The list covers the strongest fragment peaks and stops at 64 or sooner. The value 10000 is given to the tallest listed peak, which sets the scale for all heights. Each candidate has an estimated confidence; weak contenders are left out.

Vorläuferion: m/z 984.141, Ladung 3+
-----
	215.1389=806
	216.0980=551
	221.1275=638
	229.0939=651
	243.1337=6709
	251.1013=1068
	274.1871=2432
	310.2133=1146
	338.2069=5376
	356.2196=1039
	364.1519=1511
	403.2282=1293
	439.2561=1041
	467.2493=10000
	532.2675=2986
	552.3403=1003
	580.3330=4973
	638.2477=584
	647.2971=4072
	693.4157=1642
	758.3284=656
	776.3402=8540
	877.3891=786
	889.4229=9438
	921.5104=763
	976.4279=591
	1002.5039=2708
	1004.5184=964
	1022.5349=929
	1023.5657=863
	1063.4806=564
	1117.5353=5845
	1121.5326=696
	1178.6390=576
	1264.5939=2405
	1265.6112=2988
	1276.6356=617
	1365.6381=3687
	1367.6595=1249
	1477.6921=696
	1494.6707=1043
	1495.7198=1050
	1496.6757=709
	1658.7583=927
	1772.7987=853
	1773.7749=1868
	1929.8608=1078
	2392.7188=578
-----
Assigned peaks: int LE-CO at 215.1389, int NT at 216.0980, int NN at 229.0939, int LE at 243.1337, y2 at 274.1871, a3 at 310.2133, b3 at 338.2069, int ILE at 356.2196, int TFD at 364.1519, y3 at 403.2282, a4 at 439.2561, b4 at 467.2493, y4 at 532.2675, a5 at 552.3403, b5 at 580.3330, y5 at 647.2971, b6 at 693.4157, y6-H2O at 758.3284, y6 at 776.3402, y7 at 889.4229, b8 at 921.5104, y8 at 1002.5039, b9 at 1022.5349, y18-H2O++ at 1063.4806, y9 at 1117.5353, b11 at 1178.6390, y10 at 1264.5939, b12-NH3 at 1276.6356, y11 at 1365.6381, y14 at 1772.7987
Hits:
1) (-17.03)-QILEILNNTGVDYETFDILEDEEVR	99%
Chemical formula: C130H200N30O48; Monoisotopic mass: 2949.4131 Da; Bond coverage: 17 of 24; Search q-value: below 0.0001; Species: Cricetulus griseus; Observed mass: 2949.401 Da

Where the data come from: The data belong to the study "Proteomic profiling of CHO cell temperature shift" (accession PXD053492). Sample species: Cricetulus griseus. Experimental condition: strain: CHO-K1 (monoclonal antibody producing); material: cells; medium: SFM-II; treatment: 37 °C (no shift). Proteolysis: trypsin. The measurements used Orbitrap Eclipse as the mass spectrometer and HCD for fragmentation.